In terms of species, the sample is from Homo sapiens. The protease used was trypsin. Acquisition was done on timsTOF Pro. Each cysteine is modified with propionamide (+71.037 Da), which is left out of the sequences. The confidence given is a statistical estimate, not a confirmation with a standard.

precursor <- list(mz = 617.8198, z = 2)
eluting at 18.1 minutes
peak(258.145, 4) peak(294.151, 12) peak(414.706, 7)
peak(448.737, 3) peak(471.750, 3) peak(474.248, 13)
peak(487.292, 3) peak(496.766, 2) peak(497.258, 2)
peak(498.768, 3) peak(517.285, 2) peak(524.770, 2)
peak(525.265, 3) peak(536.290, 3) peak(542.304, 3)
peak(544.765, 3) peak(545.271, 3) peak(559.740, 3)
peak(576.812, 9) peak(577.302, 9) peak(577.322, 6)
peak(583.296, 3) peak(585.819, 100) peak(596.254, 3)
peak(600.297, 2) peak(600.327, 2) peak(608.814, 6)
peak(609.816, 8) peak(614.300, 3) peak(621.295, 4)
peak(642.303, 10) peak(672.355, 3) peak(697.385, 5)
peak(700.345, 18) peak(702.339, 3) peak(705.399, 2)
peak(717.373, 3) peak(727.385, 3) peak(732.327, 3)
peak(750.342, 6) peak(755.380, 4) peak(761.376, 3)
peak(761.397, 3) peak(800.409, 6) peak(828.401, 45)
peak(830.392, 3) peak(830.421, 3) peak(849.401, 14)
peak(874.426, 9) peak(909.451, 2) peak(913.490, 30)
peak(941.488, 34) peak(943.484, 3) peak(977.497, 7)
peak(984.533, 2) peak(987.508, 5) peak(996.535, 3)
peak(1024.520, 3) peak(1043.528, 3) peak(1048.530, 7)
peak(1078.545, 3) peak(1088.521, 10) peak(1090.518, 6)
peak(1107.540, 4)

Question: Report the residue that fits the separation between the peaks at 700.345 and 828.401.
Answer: Difference 128.056, in line with glutamine (Q) (residue mass 128.059).

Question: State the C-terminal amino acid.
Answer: Lysine, K.

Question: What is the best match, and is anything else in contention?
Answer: {"SVMRPEQIM[Oxidation]K": 0.99}

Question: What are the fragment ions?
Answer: 294.15 y2 +M[Oxidation]K, 761.38 y6, 1048.53 y8 +MR, 524.77 y8^2, 474.25 b4, 700.35 b6 +PE, 828.40 b7 +Q, 414.71 b7^2, 941.49 b8 +I, 1088.52 b9 +M[Oxidation], 544.77 b9^2, 697.39 y6-CH4SO, 984.53 y8-CH4SO, 1024.52 b9-CH4SO, 672.36 a6, 800.41 a7, 913.49 a8, 585.82 p-CH4SO^2, 608.81 p-H2O^2, 545.27 b9^2 13C

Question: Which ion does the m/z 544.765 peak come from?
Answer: The ion b9^2 gives the peak at m/z 544.765; it corresponds to the first 9 residues (SVMRPEQIM), charge 2+.